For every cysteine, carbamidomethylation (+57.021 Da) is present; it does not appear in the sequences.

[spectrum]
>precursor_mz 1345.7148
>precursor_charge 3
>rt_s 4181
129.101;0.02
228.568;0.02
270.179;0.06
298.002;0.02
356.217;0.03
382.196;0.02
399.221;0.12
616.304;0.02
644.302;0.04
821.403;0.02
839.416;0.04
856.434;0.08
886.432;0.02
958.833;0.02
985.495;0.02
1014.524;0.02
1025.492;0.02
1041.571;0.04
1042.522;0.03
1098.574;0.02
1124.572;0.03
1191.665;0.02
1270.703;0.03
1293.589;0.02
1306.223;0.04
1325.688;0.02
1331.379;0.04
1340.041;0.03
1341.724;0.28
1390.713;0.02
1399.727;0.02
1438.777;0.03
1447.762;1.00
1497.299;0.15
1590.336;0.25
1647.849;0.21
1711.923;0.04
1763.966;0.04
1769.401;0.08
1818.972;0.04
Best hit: [Carbamyl]-LIEVDKDWVPDAAGTSLYVRPVLIGNEPSLGVSQPTR
ID confidence: fairly high, 90%
Alternative assignments: none close
PTMs: carbamylation on the N-terminus | Molecular formula: C180H288N48O57 | Calculated mass: 4034.1113 Da | Backbone bonds with an ion: 14 of 36 | Precursor neutral mass: 4034.123 Da | Residues whose order the peaks leave open: L1-I2, P10-D11, G14-T15, S16-R20, P21-E27, P28-R37
Labelled peaks: 129.101 [a1], 270.179 [b2], 399.221 [b3], 839.416 [b7-NH3], 856.434 [b7], 1014.524 [a8], 1025.492 [b8-NH3], 1041.571 [y10], 1042.522 [b8], 1124.572 [b9-NH3], 1191.665 [y22++], 1270.703 [y24++], 1306.223 [y25++], 1340.041 [precursor-NH3+++], 1341.724 [y26++], 1390.713 [y27-NH3++], 1438.777 [y28-H2O++], 1447.762 [y28++], 1497.299 [y29++], 1590.336 [y30++], 1647.849 [y31++], 1711.923 [y32++], 1763.966 [y17], 1769.401 [y33++], 1818.972 [y34++]

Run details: This sample is of Homo sapiens origin. The sample: clinical group: histologically normal; time: fetal; material: heart; extract: basic reversed-phase peptide fractionation; method: basic reversed-phase fractionation, LTQ Orbitrap Elite; fraction: 18. The peptides come from proteins digested with trypsin. Which fragmentation method? HCD.